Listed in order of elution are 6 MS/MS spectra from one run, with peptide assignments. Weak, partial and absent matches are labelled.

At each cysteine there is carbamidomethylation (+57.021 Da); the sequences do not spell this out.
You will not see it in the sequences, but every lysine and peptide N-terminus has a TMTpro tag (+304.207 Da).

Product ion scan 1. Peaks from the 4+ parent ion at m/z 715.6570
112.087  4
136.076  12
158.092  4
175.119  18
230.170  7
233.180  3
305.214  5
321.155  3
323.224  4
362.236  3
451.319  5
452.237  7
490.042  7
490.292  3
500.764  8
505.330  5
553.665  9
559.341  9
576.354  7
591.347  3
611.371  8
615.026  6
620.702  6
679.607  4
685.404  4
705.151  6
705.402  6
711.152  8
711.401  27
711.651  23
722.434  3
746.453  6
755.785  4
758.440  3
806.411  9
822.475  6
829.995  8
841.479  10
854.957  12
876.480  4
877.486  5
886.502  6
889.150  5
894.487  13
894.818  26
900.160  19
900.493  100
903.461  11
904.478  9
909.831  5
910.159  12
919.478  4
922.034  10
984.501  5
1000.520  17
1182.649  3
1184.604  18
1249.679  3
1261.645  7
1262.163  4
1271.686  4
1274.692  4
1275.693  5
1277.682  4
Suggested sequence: KREEAPSLRP(ox)APPPISGGGYR (35%)
Fragment assignments:
- precursor-NH3++++, 711.401
- precursor-NH3++++ isotope, 711.651
- y12+, 1184.604
- y1+, 175.119
- y10+, 1000.520
- y17++, 854.957
- immonium Y, 136.076
- y9+, 903.461
- b11-NH3++, 922.034
- b19+++, 841.479
- y8+, 806.411
- b9+++, 559.341
- y10++, 500.764
- b9-NH3++, 829.995
- precursor-H2O++++, 711.152
- b4++, 576.354
- y9++, 452.237
- b11+++, 620.702
- b18+++, 822.475
- tag ion, 305.214
- immonium R-NH3, 112.087
- y18++, 919.478
- y1-NH3+, 158.092
- b13+++, 685.404
- y2-NH3+, 321.155

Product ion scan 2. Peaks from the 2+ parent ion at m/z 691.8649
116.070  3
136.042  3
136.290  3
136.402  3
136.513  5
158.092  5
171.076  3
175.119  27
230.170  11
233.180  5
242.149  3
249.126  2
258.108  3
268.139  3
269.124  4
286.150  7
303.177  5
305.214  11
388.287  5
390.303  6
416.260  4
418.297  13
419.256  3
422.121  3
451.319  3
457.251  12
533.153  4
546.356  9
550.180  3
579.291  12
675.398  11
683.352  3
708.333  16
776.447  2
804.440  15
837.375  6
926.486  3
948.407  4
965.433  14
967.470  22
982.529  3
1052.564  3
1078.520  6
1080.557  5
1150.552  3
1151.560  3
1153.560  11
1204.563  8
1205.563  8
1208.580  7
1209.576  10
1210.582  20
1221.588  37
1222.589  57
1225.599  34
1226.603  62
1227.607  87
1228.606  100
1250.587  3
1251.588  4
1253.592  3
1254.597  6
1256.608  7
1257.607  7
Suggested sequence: LQEEM(diox)LQR (90%)
Explained intensity: 27%
Protein's organism: Homo sapiens
Stretches of unproven order: none
Fragment assignments:
- y1+, 175.119
- b5+, 967.470
- y5+, 708.333
- b4+, 804.440
- y7+, 965.433
- b1+, 418.297
- y4+, 579.291
- b3+, 675.398
- tag ion, 305.214
- b2+, 546.356
- y2-NH3+, 286.150
- a1+, 390.303
- y6+, 837.375
- b6+, 1080.557
- y2+, 303.177
- y1-NH3+, 158.092
- y7-NH3+, 948.407
- y3+, 416.260
- internal-EEM(diox), 422.121
- a6+, 1052.564
- precursor-NH3++, 683.352
- internal-QEEM(diox), 550.180
- a4+, 776.447

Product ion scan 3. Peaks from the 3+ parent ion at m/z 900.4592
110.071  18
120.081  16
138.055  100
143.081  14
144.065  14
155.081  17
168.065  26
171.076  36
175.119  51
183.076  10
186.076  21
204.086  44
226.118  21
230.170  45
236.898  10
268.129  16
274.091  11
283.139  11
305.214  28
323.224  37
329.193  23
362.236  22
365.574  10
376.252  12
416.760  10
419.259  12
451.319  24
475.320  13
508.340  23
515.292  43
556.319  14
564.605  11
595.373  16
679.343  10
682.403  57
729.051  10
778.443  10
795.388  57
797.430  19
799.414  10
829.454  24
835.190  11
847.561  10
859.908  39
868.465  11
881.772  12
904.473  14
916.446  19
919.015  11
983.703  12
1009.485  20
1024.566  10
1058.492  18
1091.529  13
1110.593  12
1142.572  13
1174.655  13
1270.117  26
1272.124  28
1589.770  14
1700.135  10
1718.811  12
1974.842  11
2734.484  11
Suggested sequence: QAQQ(deam)ERDELADEIAN(deam)SSGK (30%); or Q(deam)AQQERDELADEIAN(deam)SSGK (25%); or QAQ(deam)QERDELADEIAN(deam)SSGK (25%)
The fragments leave the site open.
Protein's organism: Homo sapiens
Fragment assignments under the best match:
- b11++, 795.388
- y4+, 682.403
- b12++, 859.908
- tag ion, 305.214
- y1+, 451.319
- y2+, 508.340
- b15++, 1009.485
- b13++, 916.446
- y5+, 797.430
- y3+, 595.373
- b11+, 1589.770
- y8+, 1110.593
- b12+, 1718.811
- y6+, 868.465

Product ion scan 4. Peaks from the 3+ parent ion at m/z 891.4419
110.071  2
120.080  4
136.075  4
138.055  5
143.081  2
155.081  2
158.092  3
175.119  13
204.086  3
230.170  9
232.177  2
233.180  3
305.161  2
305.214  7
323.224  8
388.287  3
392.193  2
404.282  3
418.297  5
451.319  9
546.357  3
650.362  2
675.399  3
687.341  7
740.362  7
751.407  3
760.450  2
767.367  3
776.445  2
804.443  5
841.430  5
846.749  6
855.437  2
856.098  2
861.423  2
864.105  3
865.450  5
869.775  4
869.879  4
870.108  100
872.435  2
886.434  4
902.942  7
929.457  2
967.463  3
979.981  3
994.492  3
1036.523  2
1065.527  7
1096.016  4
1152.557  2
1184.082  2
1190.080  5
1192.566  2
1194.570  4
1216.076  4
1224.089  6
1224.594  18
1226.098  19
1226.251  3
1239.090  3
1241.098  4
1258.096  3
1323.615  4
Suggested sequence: LQEEM(ox)LQ(deam)REEAENTLQSFR (95%)
Explained intensity: 50%
Protein's organism: Homo sapiens
Stretches of unproven order: L6-Q7, L15-F18
Fragment assignments:
- precursor-CH4SO+++, 870.108
- y1+, 175.119
- y9+, 1065.527
- tag ion, 305.214
- y12++, 740.362
- b4+, 804.443
- b1+, 418.297
- y7+, 865.450
- y10+, 1194.570
- y11+, 1323.615
- immonium F, 120.080
- b18-NH3++, 1241.098
- b3+, 675.399
- b2+, 546.357
- y8+, 994.492
- y1-NH3+, 158.092
- y6+, 751.407
- y14++, 861.423
- y5+, 650.362
- a4+, 776.445
- y3-NH3+, 392.193
- y2-NH3+, 305.161

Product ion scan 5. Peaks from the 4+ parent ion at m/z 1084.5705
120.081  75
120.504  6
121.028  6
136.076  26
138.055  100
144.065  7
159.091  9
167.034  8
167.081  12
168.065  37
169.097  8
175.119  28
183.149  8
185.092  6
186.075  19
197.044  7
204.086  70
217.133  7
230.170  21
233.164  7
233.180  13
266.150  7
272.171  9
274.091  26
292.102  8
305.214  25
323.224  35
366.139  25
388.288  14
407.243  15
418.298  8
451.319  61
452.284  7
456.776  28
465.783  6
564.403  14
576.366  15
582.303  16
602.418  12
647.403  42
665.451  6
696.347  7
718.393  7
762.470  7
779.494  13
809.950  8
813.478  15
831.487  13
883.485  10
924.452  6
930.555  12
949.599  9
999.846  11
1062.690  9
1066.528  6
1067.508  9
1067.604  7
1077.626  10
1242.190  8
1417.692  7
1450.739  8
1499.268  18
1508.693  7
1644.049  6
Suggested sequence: TVAAPSVFIFPPSDEQLKSGTASVVCLLN(deam)NFYPR as its M+1 isotope (80%)
Fragment assignments:
- immonium F, 120.081
- b4+, 647.403
- y1+, 175.119
- immonium Y, 136.076
- tag ion, 305.214
- y24++, 1499.268
- y4+, 582.303
- b6-H2O+, 813.478
- b3+, 576.366
- b6+, 831.487
- b7+, 930.555
- y24+++, 999.846
- b8+, 1077.626
- y2+, 272.171
- y23++, 1450.739
- y5+, 696.347
- y7+, 924.452

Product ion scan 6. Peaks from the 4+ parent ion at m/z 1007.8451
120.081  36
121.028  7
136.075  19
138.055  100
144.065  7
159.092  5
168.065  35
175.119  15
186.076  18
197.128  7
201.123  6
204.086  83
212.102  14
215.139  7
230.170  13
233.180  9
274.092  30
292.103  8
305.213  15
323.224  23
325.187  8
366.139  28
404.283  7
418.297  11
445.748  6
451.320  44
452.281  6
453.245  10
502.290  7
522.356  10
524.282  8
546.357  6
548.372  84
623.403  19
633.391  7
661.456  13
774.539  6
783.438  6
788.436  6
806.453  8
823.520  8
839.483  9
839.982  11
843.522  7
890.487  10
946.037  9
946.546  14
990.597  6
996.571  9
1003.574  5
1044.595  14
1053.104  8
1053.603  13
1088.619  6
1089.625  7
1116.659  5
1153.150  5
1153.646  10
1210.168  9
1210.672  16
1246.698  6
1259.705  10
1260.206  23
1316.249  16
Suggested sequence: NDEELNKLLGGVTIAQ(deam)GGVLPNIQAVLLPK as its M+1 isotope (85%)
Explained intensity: 37%
Stretches of unproven order: N1-L9, G10-V12, P21-V26
Fragment assignments:
- y2+, 548.372
- y1+, 451.320
- b19++ isotope, 1260.206
- b18++ isotope, 1210.672
- b20++, 1316.249
- tag ion, 305.213
- b12++ isotope, 946.546
- b14-NH3++, 1044.595
- y3+, 661.456
- b14++ isotope, 1053.603
- b9++ isotope, 839.982
- b16++ isotope, 1153.646
- b19++, 1259.705
- internal-PNIQ, 453.245
- b9++, 839.483
- b13++, 996.571
- b12++, 946.037
- b18++, 1210.168
- b14++, 1053.104
- internal-LPN, 325.187
- internal-PNIQA, 524.282
- y4+, 774.539
- b15++, 1088.619
- b16++, 1153.150

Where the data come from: organism=Homo sapiens. Proteins were proteolysed with trypsin. Which instrument and fragmentation? Orbitrap Exploris 480 and HCD.